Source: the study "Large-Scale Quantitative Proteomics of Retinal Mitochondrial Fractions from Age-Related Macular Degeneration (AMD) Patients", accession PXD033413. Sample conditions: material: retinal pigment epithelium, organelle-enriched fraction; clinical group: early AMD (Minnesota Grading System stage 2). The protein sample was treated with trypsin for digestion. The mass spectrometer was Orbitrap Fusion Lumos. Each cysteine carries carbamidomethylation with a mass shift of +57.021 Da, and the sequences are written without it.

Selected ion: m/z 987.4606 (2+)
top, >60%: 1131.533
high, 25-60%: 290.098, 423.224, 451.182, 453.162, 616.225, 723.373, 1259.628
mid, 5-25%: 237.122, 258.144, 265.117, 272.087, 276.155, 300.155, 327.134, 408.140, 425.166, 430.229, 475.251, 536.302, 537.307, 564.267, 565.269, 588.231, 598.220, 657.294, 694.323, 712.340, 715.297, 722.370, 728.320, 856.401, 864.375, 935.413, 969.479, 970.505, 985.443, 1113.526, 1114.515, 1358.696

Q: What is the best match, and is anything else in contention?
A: SSDYYVKPVAMEEAQEK
Posterior probability: 99%
Close rivals: none

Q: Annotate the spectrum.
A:
ion	m/z
y2	276.16
y4	475.25
y7	864.38
y8	935.41
y10	1131.53
y11	1259.63
y12	1358.70
b3	290.10
b4	453.16
b5	616.23
b6	715.30
y2-H2O	258.14
y10-H2O	1113.53
y10-NH3	1114.52
b3-H2O	272.09
a4	425.17
a5	588.23
internal-YY	327.13
internal-PVAMEE	657.29